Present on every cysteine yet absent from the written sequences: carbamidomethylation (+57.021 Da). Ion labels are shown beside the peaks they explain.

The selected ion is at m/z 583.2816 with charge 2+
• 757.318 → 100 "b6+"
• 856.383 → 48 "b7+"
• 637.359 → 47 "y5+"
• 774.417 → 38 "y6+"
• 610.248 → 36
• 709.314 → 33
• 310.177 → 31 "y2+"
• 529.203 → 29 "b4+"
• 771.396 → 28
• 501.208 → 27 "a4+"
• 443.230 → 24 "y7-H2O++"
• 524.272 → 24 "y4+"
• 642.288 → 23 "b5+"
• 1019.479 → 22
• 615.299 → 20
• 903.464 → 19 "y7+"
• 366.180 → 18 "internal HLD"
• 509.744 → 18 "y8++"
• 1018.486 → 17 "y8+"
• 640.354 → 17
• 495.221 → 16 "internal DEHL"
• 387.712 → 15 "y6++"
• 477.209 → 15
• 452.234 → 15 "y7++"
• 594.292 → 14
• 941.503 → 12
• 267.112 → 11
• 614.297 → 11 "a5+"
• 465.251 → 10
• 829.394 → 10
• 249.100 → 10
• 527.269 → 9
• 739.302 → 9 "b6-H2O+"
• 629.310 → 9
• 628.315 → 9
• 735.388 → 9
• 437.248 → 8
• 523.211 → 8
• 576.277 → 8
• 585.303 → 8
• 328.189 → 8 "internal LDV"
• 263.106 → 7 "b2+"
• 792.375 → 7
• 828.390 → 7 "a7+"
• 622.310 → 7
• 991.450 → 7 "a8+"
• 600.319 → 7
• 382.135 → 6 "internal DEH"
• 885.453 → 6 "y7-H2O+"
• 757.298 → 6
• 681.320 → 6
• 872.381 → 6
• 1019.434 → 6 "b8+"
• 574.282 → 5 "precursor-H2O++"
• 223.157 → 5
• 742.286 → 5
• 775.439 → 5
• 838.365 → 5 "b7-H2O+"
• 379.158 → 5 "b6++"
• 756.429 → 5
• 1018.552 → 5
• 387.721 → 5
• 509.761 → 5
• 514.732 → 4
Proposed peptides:
* FDEHLDVYK | very strong, 99%
Molecular formula: C54H76N12O17; Monoisotopic mass: 1164.5451 Da; Mass error: +3.0 ppm; Explained intensity: 61%; Cleavages seen: 8 of 8; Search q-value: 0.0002; Specificity: one end was not made by the enzyme; Order taken from the database: none

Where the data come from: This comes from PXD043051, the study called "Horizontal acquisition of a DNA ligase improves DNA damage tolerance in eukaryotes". Biological source: Adineta vaga. Sample details: material: whole animal soluble protein extract. The digestion used trypsin. The peptides were measured on timsTOF Pro.